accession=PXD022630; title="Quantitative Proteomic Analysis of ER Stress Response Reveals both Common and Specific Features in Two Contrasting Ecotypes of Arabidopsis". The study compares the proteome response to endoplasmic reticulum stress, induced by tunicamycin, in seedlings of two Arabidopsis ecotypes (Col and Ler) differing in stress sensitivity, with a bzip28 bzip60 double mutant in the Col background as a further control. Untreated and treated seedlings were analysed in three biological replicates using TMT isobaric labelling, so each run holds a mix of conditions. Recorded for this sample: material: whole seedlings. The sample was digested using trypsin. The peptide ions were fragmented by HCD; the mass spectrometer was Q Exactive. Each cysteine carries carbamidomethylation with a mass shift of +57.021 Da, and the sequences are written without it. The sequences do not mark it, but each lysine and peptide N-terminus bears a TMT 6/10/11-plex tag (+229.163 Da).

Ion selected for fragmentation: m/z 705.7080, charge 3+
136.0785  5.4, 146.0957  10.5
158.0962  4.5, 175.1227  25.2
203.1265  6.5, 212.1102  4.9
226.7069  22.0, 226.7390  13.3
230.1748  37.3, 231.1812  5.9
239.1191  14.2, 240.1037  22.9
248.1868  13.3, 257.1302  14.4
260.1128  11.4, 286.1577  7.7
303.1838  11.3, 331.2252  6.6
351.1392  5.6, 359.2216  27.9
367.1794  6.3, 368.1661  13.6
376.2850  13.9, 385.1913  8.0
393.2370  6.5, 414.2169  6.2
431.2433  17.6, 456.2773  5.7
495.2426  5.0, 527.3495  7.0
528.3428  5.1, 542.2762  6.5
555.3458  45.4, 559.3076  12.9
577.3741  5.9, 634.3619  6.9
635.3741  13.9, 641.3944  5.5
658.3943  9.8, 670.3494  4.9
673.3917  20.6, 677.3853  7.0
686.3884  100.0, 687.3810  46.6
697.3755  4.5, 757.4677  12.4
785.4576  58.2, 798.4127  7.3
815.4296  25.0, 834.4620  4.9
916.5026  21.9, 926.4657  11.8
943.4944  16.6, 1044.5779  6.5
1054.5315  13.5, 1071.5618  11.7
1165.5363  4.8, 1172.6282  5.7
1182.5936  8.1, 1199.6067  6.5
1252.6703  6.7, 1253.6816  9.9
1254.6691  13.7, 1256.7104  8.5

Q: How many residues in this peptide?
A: The peptide is 15 residues long.

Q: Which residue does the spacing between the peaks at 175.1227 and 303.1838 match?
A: Gap of 128.0611 observed, consistent with residue mass 128.0586 for glutamine (Q).

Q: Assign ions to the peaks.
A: 175.1227 y1; 303.1838 y2; 431.2433 y3; 559.3076 y4; 815.4296 y6; 943.4944 y7; 1071.5618 y8; 1199.6067 y9; 359.2216 b1; 456.2773 b2; 555.3458 b3; 686.3884 b4; 785.4576 b5; 916.5026 b6; 1044.5779 b7; 1172.6282 b8; 158.0962 y1-NH3; 286.1577 y2-NH3; 414.2169 y3-NH3; 542.2762 y4-NH3; 670.3494 y5-NH3; 798.4127 y6-NH3; 926.4657 y7-NH3; 1054.5315 y8-NH3; 1182.5936 y9-NH3; 331.2252 a1; 527.3495 a3; 658.3943 a4; 757.4677 a5; 257.1302 internal QQ; 260.1128 internal MQ; 385.1913 internal QQQ; 230.1748 cleaved tag; 231.1812 cleaved tag+i; 687.3810 b4+i

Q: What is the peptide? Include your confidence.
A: EPVMVMQQQQQQQQR (0.99)